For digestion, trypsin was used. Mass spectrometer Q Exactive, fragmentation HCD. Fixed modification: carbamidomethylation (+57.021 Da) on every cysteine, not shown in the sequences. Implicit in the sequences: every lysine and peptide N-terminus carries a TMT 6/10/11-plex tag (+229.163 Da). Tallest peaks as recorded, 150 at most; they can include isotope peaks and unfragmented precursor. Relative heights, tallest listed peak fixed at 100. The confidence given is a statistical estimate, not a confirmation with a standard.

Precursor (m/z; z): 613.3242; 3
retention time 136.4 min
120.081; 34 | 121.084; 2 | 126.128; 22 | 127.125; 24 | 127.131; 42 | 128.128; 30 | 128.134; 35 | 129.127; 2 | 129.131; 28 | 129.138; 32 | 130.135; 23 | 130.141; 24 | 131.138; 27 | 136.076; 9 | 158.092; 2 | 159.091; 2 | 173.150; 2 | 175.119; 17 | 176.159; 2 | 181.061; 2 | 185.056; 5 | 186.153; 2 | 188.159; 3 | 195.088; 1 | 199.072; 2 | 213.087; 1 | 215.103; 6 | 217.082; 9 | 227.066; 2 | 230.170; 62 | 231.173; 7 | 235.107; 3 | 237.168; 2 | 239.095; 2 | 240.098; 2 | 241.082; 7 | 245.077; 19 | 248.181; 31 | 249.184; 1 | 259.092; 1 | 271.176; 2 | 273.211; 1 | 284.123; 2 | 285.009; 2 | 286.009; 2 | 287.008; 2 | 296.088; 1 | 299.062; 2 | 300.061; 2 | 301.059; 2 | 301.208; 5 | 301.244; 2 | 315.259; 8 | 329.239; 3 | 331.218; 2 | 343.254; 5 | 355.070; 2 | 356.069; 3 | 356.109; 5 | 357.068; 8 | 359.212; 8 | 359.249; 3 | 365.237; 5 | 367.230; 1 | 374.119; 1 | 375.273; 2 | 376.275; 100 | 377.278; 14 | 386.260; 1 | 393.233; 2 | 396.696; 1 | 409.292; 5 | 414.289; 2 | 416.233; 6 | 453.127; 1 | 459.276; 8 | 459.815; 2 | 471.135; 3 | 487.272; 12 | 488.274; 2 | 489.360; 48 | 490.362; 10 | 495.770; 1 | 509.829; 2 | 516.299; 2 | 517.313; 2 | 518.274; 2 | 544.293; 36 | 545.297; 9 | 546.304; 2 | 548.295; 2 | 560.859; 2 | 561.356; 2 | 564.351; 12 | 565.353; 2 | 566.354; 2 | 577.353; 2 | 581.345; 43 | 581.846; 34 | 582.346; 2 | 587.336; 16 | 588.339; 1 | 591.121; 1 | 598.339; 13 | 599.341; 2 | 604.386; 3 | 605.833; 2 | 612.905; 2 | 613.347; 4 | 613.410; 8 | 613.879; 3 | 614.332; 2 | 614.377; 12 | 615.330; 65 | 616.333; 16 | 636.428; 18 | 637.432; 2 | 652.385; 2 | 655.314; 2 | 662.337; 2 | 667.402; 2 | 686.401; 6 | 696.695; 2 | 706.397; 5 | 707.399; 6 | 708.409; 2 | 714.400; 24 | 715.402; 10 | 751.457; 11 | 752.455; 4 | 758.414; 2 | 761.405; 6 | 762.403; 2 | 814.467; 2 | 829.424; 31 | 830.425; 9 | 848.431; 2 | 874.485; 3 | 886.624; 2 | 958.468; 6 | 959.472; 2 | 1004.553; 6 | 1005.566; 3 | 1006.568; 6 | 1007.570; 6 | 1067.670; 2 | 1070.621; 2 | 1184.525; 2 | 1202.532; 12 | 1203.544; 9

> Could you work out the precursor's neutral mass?
Evaluating 3 × (m/z − 1.00728) gives 1836.951 Da.

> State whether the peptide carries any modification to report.
No, there is none to report.

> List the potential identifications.
EGAGAVDEEDFIK [99%]

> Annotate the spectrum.
y1 376.275 | y2 489.360 | y3 636.428 | y4 751.457 | b1 359.212 | b2 416.233 | b3 487.272 | b4 544.293 | b5 615.330 | b6 714.400 | b7 829.424 | b8 958.468 | b10 1202.532 | y1-NH3 359.249 | y4-H2O^2+ 367.230 | b10-H2O 1184.525 | a1 331.218 | a3 459.276 | a4 516.299 | a5 587.336 | a6 686.401 | internal-VD 215.103 | internal-DE-CO 217.082 | internal-DE-H2O 227.066 | internal-EE-H2O 241.082 | internal-DE 245.077 | internal-EE 259.092 | internal-DEE-H2O 356.109 | internal-DEE 374.119 | Imm-F 120.081 | intact tag 230.170 | tag reporter 126.128 | tag reporter 127.125 | tag reporter 127.131 | tag reporter 128.128 | tag reporter 128.134 | tag reporter 129.127 | tag reporter 129.131 | tag reporter 129.138 | tag reporter 130.135 | tag reporter 130.141 | tag reporter 131.138 | Imm-F M+1 121.084 | intact tag M+1 231.173 | y1 M+1 377.278 | b3 M+1 488.274 | y2 M+1 490.362 | b4 M+1 545.297 | b4 M+2 546.304 | a5 M+1 588.339 | b5 M+1 616.333 | y3 M+1 637.432 | b6 M+1 715.402 | y4 M+1 752.455 | b7 M+1 830.425 | b8 M+1 959.472 | b10 M+1 1203.544

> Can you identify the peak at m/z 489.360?
At m/z 489.360 the ion is y2, which denotes the last 2 residues (IK), charge 1+.

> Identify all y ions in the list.
y1, y2, y3 and y4.

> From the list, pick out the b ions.
b1, b2, b3, b4, b5, b6, b7, b8 and b10.